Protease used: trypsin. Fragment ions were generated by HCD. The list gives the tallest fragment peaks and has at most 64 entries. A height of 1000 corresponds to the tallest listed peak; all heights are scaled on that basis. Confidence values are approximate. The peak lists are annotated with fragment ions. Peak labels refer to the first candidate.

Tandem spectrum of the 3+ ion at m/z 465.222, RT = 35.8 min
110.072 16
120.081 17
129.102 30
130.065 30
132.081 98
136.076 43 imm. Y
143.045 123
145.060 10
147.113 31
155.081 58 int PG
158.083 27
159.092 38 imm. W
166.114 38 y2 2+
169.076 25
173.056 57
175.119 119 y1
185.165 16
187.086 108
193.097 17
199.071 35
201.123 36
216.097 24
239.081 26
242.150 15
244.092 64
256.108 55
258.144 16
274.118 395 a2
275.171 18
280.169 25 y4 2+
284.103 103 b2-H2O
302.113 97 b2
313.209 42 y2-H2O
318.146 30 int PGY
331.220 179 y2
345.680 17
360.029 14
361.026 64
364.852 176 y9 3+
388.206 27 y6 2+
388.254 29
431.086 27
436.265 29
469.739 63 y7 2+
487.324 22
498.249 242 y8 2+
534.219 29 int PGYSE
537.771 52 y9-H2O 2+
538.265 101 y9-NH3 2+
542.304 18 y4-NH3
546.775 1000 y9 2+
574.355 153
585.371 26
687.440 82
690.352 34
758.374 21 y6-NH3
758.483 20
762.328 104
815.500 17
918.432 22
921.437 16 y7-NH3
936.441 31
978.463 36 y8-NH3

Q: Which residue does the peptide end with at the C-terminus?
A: That is arginine (R).

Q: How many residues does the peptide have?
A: 11 residues long.

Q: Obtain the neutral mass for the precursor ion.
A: Neutral mass = 3 × (m/z − 1.00728) = 1392.644 Da.

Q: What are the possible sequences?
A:
  DWPGYSEIDRR	very high, 99%